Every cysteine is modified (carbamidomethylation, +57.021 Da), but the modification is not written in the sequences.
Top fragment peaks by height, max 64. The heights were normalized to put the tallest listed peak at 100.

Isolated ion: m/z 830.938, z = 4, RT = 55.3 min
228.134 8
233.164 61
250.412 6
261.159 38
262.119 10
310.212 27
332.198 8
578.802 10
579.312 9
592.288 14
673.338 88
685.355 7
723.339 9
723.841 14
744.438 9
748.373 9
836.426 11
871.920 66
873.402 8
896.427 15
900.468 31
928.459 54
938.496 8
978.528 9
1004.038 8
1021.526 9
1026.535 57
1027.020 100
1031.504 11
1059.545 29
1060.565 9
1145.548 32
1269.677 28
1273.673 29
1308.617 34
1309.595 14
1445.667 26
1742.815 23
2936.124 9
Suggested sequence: IFAGVNAEKEPIPVLPTVHYNMGGIPTNWR
Probability correct: 90%
Chemical formula: C153H234N40O41S; Matched intensity: 69%; Protein match: Succinate dehydrogenase [ubiquinone] flavoprotein subunit, mitochondrial (TGGT1_215590, A0A125YLN0); Residues the ladder does not order: I1-F2, G4-E10, P13-V14, P16-V18, G23-I25, P26-R30
Explained peaks: 228.13 [internal-AGV]; 233.16 [a2]; 261.16 [b2]; 310.21 [internal-IPV]; 332.20 [b3]; 578.80 [b11(2+)]; 673.34 [y5]; 723.34 [y12(2+)]; 723.84 [y12(2+) M+1]; 871.92 [y15(2+)]; 900.47 [y8]; 928.46 [y16(2+)]; 1026.54 [y18(2+)]; 1031.50 [y9]; 1059.55 [b10]; 1145.55 [y10]; 1269.68 [b12]; 1308.62 [y11]; 1445.67 [y12]; 1742.82 [y15]

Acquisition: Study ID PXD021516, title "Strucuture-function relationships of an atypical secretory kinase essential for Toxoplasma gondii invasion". Sampled organism(s): Toxoplasma gondii GT1. Digestion of the proteins employed trypsin. For these measurements the instrument was Q Exactive Plus.